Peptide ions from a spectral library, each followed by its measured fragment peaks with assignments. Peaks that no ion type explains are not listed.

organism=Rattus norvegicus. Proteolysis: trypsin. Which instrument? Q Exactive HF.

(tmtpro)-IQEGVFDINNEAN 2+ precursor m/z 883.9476
1093.586; 999 "b7+"
831.490; 913 "b5+"
732.421; 637 "b4+"
418.299; 336 "b1+"
120.081; 315 "immonium F"
978.559; 275 "b6+"
675.400; 225 "b3+"
803.495; 201 "a5+"
546.357; 180 "b2+"
1206.670; 177 "b8+"
358.136; 143 "int. NNE"
229.093; 140 "int. NN"
305.215; 140 "cleaved tag"
244.093; 110 "int. NE"
1766.882; 92 "p+"
1320.712; 92 "b9+"
390.304; 87 "a1+"
263.103; 81 "int. FD"
201.124; 73 "int. DI-CO"
315.130; 71 "y3-H2O+"
204.098; 65 "y2+"
187.071; 60 "y2-NH3+"
1178.675; 51 "a8+"
1546.769; 46 "b11-NH3+"
950.564; 45 "a6+"
228.134; 44 "int. IN"
226.082; 42 "int. NE-H2O"
813.479; 39 "b5-H2O+"
429.173; 36 "y4-H2O+"
229.118; 35 "int. DI"
1075.573; 35 "b7-H2O+"
216.098; 33 "int. NE-CO"
Reliability: confident, 99%

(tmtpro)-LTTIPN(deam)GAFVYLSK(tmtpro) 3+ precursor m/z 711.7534
733.478; 999 "b4+"
538.352; 492 "y2+"
814.499; 329 "y4+"
620.394; 310 "b3+"
120.081; 307 "immonium F"
451.320; 303 "y1+"
651.436; 268 "y3+"
1073.617; 266 "b8+"
715.468; 210 "b4-H2O+"
341.146; 208 "int. PN(deam)GA"
305.214; 180 "cleaved tag"
136.076; 162 "immonium Y"
488.214; 141 "int. PN(deam)GAF"
602.384; 117 "b3-H2O+"
1220.685; 116 "b9+"
705.484; 112 "a4+"
270.109; 109 "int. PN(deam)G"
913.566; 77 "y5+"
418.298; 74 "b1+"
587.283; 74 "int. PN(deam)GAFV"
519.345; 62 "b2+"
501.336; 44 "b2-H2O+"
1400.777; 44 "y10+"
1002.580; 42 "b7+"
Reliability: probable, 95%